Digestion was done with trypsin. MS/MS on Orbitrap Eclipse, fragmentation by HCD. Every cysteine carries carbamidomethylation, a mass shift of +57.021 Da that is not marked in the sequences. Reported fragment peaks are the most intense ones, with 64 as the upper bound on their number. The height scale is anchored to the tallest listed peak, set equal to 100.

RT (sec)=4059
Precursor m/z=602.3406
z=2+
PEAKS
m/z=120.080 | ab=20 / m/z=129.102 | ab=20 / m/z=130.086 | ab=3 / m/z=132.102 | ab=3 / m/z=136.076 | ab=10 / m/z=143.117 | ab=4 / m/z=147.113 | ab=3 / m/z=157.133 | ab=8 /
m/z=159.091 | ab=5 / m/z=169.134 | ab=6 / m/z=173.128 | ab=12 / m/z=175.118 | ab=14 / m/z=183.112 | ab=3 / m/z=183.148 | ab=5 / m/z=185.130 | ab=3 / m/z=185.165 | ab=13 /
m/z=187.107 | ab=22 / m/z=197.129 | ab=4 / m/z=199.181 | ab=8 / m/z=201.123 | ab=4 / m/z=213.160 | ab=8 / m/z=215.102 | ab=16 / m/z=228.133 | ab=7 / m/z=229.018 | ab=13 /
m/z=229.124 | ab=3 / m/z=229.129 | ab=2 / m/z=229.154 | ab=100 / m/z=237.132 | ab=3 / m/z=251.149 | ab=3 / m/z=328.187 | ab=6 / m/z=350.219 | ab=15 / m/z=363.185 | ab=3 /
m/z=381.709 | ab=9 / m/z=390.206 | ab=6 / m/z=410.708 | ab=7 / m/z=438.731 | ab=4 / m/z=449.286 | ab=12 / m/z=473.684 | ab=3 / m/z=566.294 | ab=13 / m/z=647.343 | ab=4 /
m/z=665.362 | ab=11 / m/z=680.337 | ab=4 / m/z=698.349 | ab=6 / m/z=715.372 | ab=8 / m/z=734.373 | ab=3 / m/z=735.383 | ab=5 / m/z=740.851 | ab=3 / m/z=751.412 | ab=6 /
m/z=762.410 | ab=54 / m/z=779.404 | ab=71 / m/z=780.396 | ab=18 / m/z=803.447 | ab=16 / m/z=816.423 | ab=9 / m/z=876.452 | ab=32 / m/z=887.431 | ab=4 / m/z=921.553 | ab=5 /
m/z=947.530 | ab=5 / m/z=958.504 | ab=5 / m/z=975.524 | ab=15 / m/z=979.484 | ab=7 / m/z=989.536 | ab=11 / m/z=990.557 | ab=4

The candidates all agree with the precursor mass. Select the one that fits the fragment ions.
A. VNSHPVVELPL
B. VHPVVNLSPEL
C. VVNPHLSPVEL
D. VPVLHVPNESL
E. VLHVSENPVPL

E, that is, VLHVSENPVPL. Matched ions (b and y): 4 for A, 2 for B, 1 for C, 2 for D and 11 for E.

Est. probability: 99%
Annotation: 229.154 y2+, 779.404 b7+, 876.452 b8+, 187.107 internal-VS, 350.219 b3+, 975.524 b9+, 185.165 a2+, 449.286 b4+, 665.362 b6+, 213.160 b2+, 751.412 a7+, 169.134 internal-PV-CO, 390.206 b7++, 947.530 a9+, 958.504 b9-NH3+, 647.343 b6-H2O+, 197.129 internal-PV, 438.731 b8++, 237.132 internal-HV, 251.149 internal-LH, 132.102 y1+